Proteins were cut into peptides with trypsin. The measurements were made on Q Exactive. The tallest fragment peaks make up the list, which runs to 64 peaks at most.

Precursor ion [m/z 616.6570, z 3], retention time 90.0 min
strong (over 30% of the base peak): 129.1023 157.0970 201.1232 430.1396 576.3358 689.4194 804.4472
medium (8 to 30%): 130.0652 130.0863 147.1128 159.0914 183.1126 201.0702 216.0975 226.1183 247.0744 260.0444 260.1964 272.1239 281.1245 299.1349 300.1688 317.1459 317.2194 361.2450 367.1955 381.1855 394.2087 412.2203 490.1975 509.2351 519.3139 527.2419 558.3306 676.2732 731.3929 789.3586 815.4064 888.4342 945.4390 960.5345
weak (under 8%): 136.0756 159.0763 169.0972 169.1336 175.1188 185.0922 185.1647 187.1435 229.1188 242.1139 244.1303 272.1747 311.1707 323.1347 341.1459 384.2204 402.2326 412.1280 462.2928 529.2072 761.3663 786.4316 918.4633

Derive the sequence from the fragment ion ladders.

The precursor ion (m/z 616.6570, charge 3+) has a neutral mass of 1846.949 Da.

y series (read from the C-terminus; start 19.018, water plus a proton):
y1 147.1128: +128.0950 = K
y2 260.1964: +113.0836 = L/I
y3 361.2450: +101.0486 = T
y4 462.2928: +101.0478 = T
y5 519.3139: +57.0211 = G
y6 576.3358: +57.0219 = G
y7 689.4194: +113.0836 = L/I
y8 804.4472: +115.0278 = D
y? 960.5345: +156.0873 = possibly R, or G + V (order not shown)
The whole peptide (MH+) lies 887.42 above the last y ion, matching a gap of unknown composition

b series (read from the N-terminus; start 1.007, a proton):
b2 247.0744: +246.0671 = possibly D + M (order not shown)
b4 490.1975: +243.1231 = possibly D + K, or R + S (order not shown)
b5 676.2732: +186.0757 = W
b6 789.3586: +113.0854 = L/I
b7 888.4342: +99.0756 = V

Reading, N- to C-terminus: (246.0671 Da)(243.1231 Da)WLV(156.0873 Da)DLGGTTLK (unresolved stretches are given as masses). L = Leu or Ile.

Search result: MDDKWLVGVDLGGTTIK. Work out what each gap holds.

246.0671: MD, 246.067 by calculation
243.1231: DK, 243.122 by calculation
156.0873: GV, 156.090 by calculation
Peptide mass: 1846.950 Da (calculated).

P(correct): 99%
Ions assigned: 129.1023 y1-H2O, 130.0863 y1-NH3, 147.1128 y1, 157.0970 int(VG), 159.0763 int(GT), 159.0914 imm. W, 201.1232 int(DL-CO), 216.0975 int(GGT), 229.1188 int(DL), 244.1303 int(DK), 247.0744 b2, 260.1964 y2, 272.1239 int(GVD), 272.1747 int(WL-CO), 300.1688 int(WL), 317.1459 int(GGTT), 361.2450 y3, 394.2087 y8-NH3^2+, 462.2928 y4, 490.1975 b4, 519.3139 y5, 558.3306 y6-H2O, 576.3358 y6, 676.2732 b5, 689.4194 y7, 761.3663 a6, 786.4316 y8-H2O, 789.3586 b6, 804.4472 y8, 888.4342 b7, 960.5345 y10